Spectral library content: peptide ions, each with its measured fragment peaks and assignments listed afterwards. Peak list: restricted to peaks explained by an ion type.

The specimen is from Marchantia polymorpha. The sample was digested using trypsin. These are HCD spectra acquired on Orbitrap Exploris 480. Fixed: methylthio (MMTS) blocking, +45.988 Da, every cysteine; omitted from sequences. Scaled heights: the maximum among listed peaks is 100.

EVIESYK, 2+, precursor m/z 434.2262
129.102 / 43% y1-H2O, 130.086 / 27% y1-NH3, 136.075 / 48% imm Y
147.113 / 63% y1, 199.071 / 5% int. ES-H2O, 201.123 / 82% a2
211.107 / 18% b2-H2O, 215.139 / 13% int. IE-CO, 217.081 / 4% int. ES
223.107 / 18% int. SY-CO, 229.118 / 11% b2, 243.134 / 20% int. IE
251.102 / 5% int. SY, 292.165 / 6% y2-H2O, 310.175 / 37% y2
312.155 / 9% int. IES-H2O, 320.171 / 8% y5^2+, 324.191 / 5% b3-H2O
330.165 / 12% int. IES, 379.197 / 3% y3-H2O, 397.207 / 74% y3
508.239 / 56% y4-H2O, 526.249 / 100% y4, 621.322 / 5% y5-H2O
639.333 / 79% y5, 738.400 / 5% y6
Reliability: 99%

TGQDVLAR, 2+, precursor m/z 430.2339
131.081 / 33% a2, 141.066 / 7% b2-H2O, 157.133 / 5% int. LA-CO
158.092 / 7% y1-NH3, 159.076 / 38% b2, 175.119 / 38% y1
185.128 / 7% int. LA, 185.165 / 5% int. VL-CO, 186.087 / 11% int. GQ
187.107 / 3% int. DV-CO, 213.160 / 4% int. VL, 215.102 / 4% int. DV
229.129 / 9% y2-NH3, 244.092 / 9% int. QD, 246.156 / 31% y2
269.124 / 3% b3-H2O, 287.135 / 6% b3, 301.114 / 7% int. GQD
328.186 / 4% int. DVL, 342.193 / 24% y6-H2O^2+, 359.239 / 48% y3
371.195 / 3% y7-NH3^2+, 384.151 / 3% b4-H2O, 402.161 / 6% b4
458.308 / 55% y4, 573.334 / 100% y5, 683.383 / 3% y6-H2O
684.366 / 25% y6-NH3, 701.393 / 36% y6, 741.387 / 19% y7-NH3
758.414 / 51% y7
Reliability: 99%

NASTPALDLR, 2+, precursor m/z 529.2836
141.066 / 19% int. AS-H2O, 141.102 / 4% int. PA-CO, 157.108 / 2% y1-H2O
158.092 / 70% a2, 159.076 / 4% int. AS, 169.061 / 7% b2-NH3
169.097 / 8% int. PA, 175.119 / 31% y1, 186.087 / 56% b2
255.108 / 24% b3-H2O, 256.092 / 2% b3-NH3, 273.119 / 5% b3
288.202 / 71% y2, 342.705 / 16% y6^2+, 356.155 / 7% b4-H2O
384.223 / 4% y7-H2O^2+, 397.207 / 8% int. PALD, 403.229 / 4% y3
516.312 / 7% y4, 587.350 / 10% y5, 667.378 / 4% y6-NH3
684.402 / 100% y6, 785.450 / 22% y7, 854.470 / 2% y8-H2O
872.482 / 63% y8, 943.516 / 4% y9
Reliability: 99%

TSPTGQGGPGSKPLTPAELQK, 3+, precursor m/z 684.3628
129.102 / 93% y1-H2O, 130.086 / 12% y1-NH3, 145.060 / 7% int. GS
147.113 / 23% y1, 161.092 / 82% a2, 171.113 / 33% int. PT-CO
181.096 / 8% int. PT-H2O, 183.149 / 15% int. PL-CO, 189.087 / 43% b2
199.107 / 32% int. PT, 211.144 / 14% int. PL, 216.134 / 13% int. SK
238.118 / 9% int. PTG-H2O, 242.150 / 7% int. LQ, 256.129 / 7% int. PTG
257.160 / 12% y2-H2O, 258.144 / 19% a3, 273.155 / 10% int. GSK
275.171 / 17% y2, 298.139 / 15% int. PAE, 312.191 / 14% int. PLT
343.197 / 8% y6^2+, 370.207 / 16% int. PGSK, 384.187 / 18% int. PTGQ
388.255 / 20% y3, 411.222 / 8% int. PAEL, 489.785 / 8% y9-H2O^2+
498.230 / 7% int. PTGQGG, 498.789 / 20% y9^2+, 517.297 / 8% y4
539.282 / 10% int. PAELQ, 621.669 / 40% y19^3+, 711.899 / 7% y14^2+
712.405 / 8% y14^2+ iso1, 740.411 / 32% y15^2+, 786.434 / 39% y7
795.430 / 10% y16-H2O^2+, 804.441 / 8% y16^2+, 824.439 / 8% y17-NH3^2+
832.950 / 49% y17^2+, 883.475 / 48% y18^2+, 899.519 / 11% y8
922.993 / 7% y19-H2O^2+, 923.493 / 10% y19-NH3^2+, 932.000 / 40% y19^2+
996.570 / 100% y9, 1365.771 / 8% y13
Reliability: 99%

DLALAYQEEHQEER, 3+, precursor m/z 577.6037
136.075 / 64% imm Y, 157.133 / 22% int. LA-CO, 175.119 / 11% y1
185.128 / 21% int. LA, 201.123 / 100% a2, 229.118 / 50% b2
256.165 / 9% int. ALA, 292.128 / 7% int. YQ, 300.155 / 22% b3
304.160 / 10% y2, 433.203 / 6% y3, 533.729 / 7% y8-H2O^2+
534.223 / 13% y8-NH3^2+, 542.734 / 6% y8^2+, 561.261 / 13% y4
624.266 / 20% y9^2+, 659.785 / 16% y10^2+, 698.320 / 18% y5
716.327 / 6% y11^2+, 827.362 / 15% y6, 956.405 / 26% y7
1067.439 / 8% y8-NH3, 1084.462 / 17% y8, 1247.523 / 8% y9
1318.557 / 6% y10
Reliability: 99%

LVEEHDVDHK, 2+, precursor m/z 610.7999
129.102 / 19% y1-H2O, 130.086 / 15% y1-NH3, 147.112 / 24% y1
185.165 / 100% a2, 213.160 / 29% b2, 229.117 / 8% int. VE
253.092 / 8% int. HD, 259.093 / 7% int. EE, 266.161 / 17% y2-H2O
284.171 / 34% y2, 342.202 / 6% b3, 352.161 / 7% int. HDV
366.675 / 7% y6-H2O^2+, 375.681 / 9% y6^2+, 381.187 / 6% y3-H2O
399.199 / 10% y3, 431.197 / 5% y7-H2O^2+, 440.202 / 9% y7^2+
467.188 / 16% int. HDVD, 495.716 / 12% y8-H2O^2+, 498.267 / 12% y4
504.720 / 6% y8^2+, 511.177 / 5% int. EEHD, 545.252 / 11% y9-H2O^2+
554.257 / 6% y9^2+, 554.760 / 7% y9^2+ iso1, 613.294 / 11% y5
723.328 / 10% b6, 750.349 / 26% y6, 822.396 / 10% b7
879.391 / 12% y7, 937.424 / 18% b8, 990.428 / 17% y8-H2O
1008.437 / 39% y8
Reliability: 99%